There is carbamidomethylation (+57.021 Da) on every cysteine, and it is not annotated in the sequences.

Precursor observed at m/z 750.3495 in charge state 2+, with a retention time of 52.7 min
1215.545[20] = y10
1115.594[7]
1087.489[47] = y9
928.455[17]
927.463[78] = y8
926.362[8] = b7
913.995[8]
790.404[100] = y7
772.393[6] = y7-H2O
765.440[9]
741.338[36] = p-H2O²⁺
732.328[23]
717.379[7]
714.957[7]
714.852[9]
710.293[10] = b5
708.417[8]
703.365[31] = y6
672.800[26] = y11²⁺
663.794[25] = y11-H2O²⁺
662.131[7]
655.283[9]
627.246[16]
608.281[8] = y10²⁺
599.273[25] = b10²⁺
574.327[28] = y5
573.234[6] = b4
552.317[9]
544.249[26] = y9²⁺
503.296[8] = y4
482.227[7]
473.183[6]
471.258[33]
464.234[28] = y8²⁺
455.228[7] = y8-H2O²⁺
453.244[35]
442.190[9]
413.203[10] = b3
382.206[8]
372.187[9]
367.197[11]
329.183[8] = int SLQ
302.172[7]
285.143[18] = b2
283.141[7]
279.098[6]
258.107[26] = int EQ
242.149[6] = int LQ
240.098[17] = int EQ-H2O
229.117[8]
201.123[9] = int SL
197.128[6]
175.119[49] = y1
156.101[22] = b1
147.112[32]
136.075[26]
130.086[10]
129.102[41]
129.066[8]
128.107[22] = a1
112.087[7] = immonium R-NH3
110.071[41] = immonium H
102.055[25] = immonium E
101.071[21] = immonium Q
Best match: [Acetyl]-LEQCHSEASLQR
Chance of being right: 0.99
Modifications: acetylation on the N-terminus
Formula: C60H98N20O23S
Calculated mass: 1498.6834 Da
Mass error: +0.7 ppm
Cleavages seen: 10 of 11

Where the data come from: organism=Homo sapiens. Experimental condition: material: ejaculated spermatozoa. The protease used was trypsin. Fragmentation mode: HCD.